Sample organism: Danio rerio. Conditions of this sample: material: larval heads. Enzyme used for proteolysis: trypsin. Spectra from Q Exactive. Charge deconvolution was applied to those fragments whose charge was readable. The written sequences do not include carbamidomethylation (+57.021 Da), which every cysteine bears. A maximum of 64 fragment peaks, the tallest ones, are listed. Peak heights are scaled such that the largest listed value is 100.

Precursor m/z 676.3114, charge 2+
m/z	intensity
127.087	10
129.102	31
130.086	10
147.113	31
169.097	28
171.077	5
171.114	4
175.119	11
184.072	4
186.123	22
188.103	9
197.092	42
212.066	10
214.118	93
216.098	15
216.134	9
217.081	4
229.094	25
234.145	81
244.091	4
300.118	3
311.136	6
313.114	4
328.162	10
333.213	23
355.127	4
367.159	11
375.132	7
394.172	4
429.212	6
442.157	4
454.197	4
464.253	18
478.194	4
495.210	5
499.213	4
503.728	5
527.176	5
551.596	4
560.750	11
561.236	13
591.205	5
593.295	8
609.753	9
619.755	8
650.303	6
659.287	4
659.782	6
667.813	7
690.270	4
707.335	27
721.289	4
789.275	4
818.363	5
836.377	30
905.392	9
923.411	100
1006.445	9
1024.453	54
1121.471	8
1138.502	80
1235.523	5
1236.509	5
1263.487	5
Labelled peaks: y1 (147.113), y2 (234.145), y3 (333.213), y4 (464.253), y5 (593.295), y6 (707.335), y7 (836.377), y8 (923.411), y9 (1024.453), y10 (1138.502), b2 (214.118), b3 (328.162), b4 (429.212), y1-H2O (129.102), y1-NH3 (130.086), y2-H2O (216.134), y7-H2O (818.363), y8-H2O (905.392), y9-H2O (1006.445), y9-H2O 2+ (503.728), y10-NH3 (1121.471), y10-H2O 2+ (560.750), y10-NH3 2+ (561.236), y11-NH3 (1235.523), b2-NH3 (197.092), b3-NH3 (311.136), b5-NH3 (499.213), a2 (186.123), int. NT-CO (188.103), int. NT (216.098), int. SE (217.081), int. NN (229.094), int. EN (244.091), int. NEM (375.132)
Candidate: VNNTSENEMVSK [secure]
Modified residues: none | Formula: C53H90N16O23S | Monoisotopic mass: 1350.6085 Da | Error: -0.2 ppm | Taxon: Danio rerio | Order not fixed by the main ion series: V1-N2